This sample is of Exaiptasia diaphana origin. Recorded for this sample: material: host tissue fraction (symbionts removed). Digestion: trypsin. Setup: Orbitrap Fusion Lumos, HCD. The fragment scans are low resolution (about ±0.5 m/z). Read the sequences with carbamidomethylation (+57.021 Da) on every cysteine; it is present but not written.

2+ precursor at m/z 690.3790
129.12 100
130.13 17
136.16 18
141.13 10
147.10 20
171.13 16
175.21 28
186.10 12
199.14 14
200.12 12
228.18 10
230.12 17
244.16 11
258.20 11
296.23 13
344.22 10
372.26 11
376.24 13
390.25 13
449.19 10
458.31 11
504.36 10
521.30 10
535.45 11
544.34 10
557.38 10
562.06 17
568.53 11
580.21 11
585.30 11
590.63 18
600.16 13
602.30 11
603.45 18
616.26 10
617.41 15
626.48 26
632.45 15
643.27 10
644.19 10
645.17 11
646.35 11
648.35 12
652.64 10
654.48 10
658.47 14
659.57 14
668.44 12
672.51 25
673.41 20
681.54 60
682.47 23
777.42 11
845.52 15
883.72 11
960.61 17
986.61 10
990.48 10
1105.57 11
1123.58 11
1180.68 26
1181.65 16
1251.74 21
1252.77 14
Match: KAGYDIEVQTKK
Reliability: 99%
Calculated mass: 1378.7456 Da
Error: -1.6 ppm
Intensity explained: 46%
Backbone bonds with an ion: 11 of 11
Protein match: Band 7 domain-containing protein (A0A913XN71)
Organism: Exaiptasia diaphana
Neutral mass: 1378.743 Da
Explained peaks:
129.12 100 y1-H2O
130.13 17 none
136.16 18 Y immonium
141.13 10 none
147.10 20 y1
171.13 16 none
175.21 28 none
186.10 12 none
199.14 14 none
200.12 12 none
228.18 10 none
230.12 17 none
244.16 11 none
258.20 11 y2-NH3
296.23 13 none
344.22 10 none
372.26 11 none
376.24 13 y3
390.25 13 none
449.19 10 none
458.31 11 none
504.36 10 y4
521.30 10 none
535.45 11 b5
544.34 10 none
557.38 10 none
562.06 17 none
568.53 11 none
580.21 11 none
585.30 11 none
590.63 18 none
600.16 13 none
602.30 11 none
603.45 18 y5
616.26 10 none
617.41 15 b11++ or y11-H2O++
626.48 26 y11++
632.45 15 none
643.27 10 none
644.19 10 none
645.17 11 none
646.35 11 none
648.35 12 b6
652.64 10 none
654.48 10 none
658.47 14 none
659.57 14 none
668.44 12 none
672.51 25 none
673.41 20 none
681.54 60 precursor-H2O++
682.47 23 none
777.42 11 b7
845.52 15 y7
883.72 11 none
960.61 17 y8
986.61 10 b9-H2O
990.48 10 none
1105.57 11 b10
1123.58 11 y9
1180.68 26 y10
1181.65 16 y10 isotope
1251.74 21 y11
1252.77 14 y11 isotope